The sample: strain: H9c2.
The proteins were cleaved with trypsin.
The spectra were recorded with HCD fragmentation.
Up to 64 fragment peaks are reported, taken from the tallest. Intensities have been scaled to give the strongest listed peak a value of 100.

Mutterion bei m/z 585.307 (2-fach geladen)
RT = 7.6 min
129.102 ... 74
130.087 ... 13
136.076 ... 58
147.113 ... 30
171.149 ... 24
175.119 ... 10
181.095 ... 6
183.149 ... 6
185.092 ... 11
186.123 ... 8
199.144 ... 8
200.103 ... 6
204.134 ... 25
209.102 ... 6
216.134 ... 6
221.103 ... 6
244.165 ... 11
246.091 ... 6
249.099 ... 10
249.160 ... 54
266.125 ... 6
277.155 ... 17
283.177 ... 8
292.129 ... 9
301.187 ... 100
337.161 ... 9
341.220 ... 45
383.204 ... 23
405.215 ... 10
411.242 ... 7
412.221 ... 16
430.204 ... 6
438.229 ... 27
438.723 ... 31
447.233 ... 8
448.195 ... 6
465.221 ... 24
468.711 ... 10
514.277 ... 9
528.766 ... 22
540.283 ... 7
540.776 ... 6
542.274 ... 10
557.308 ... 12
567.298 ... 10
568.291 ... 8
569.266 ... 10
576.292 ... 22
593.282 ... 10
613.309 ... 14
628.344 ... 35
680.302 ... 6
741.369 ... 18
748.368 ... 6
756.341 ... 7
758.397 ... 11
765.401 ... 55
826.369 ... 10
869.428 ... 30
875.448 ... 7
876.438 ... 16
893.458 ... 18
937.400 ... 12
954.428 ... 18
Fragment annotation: 147.113 (y(1) +K) | 204.134 (y(2) +G) | 301.187 (y(3) +P) | 557.308 (y(5) +QQ) | 628.344 (y(6) +A) | 765.401 (y(7) +H) | 383.204 (y(7)^2) | 893.458 (y(8) +Q) | 447.233 (y(8)^2) | 528.766 (y(9)^2 +Y) | 277.155 (b(2) +LY) | 405.215 (b(3) +Q) | 542.274 (b(4) +H) | 613.309 (b(5) +A) | 741.369 (b(6) +Q) | 869.428 (b(7) +Q) | 129.102 (y(1)-H2O) | 130.087 (y(1)-NH3) | 186.123 (y(2)-H2O) | 283.177 (y(3)-H2O) | 412.221 (y(4)-NH3) | 540.283 (y(5)-NH3) | 748.368 (y(7)-NH3) | 876.438 (y(8)-NH3) | 438.723 (y(8)-NH3^2) | 249.160 (a(2)) | 514.277 (a(4)) | 200.103 (internal AQ) | 209.102 (internal HA) | 266.125 (internal QH) | 292.129 (internal YQ) | 337.161 (internal QHA) | 465.221 (internal QHAQ) | 136.076 (Y immonium)
Proposed sequence: LYQHAQQPGK (confidence 0.99)
Explained intensity: 70%
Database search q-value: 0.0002
Neutral mass: 1168.599 Da